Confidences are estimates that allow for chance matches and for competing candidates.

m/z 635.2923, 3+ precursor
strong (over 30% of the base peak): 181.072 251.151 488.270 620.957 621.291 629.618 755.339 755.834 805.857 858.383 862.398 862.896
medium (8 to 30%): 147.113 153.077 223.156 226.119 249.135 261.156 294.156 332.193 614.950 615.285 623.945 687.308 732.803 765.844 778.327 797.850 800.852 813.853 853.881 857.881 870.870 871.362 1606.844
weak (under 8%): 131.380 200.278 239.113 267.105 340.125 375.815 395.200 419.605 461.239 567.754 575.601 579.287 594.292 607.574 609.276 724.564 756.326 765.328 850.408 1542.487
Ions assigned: 147.113 y1; 261.156 y2; 332.193 y3; 461.239 y4; 755.339 y12²⁺; 805.857 y13²⁺; 862.398 y14²⁺; 181.072 b1; 294.156 b2; 395.200 b3; 853.881 y14-NH3²⁺; 778.327 b12-NH3²⁺; 813.853 b13-NH3²⁺; 870.870 b14-NH3²⁺; 153.077 a1; 629.618 precursor-NH3³⁺; 755.834 y12²⁺+i; 862.896 y14²⁺+i
Likeliest peptide: (+43.01)-HLTHC(+57.02)QSRHNEEANK
Conf.: very strong
Mods: carbamylation on the N-terminus and carbamidomethylation on C5
Chemical formula: C75H118N30O27S
Error: +2.5 ppm
Explained intensity: 43%
Backbone bonds with an ion: 7 of 14
Organism: Homo sapiens
Measured neutral mass: 1902.855 Da

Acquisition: Derived from Homo sapiens. Conditions of this sample: strain: U2OS; treatment: hydroxyurea; time: 24 h; extract: His10-SUMO-2 conjugate purification (denaturing). Digestion protease: trypsin. The technique used to fragment the peptides was HCD.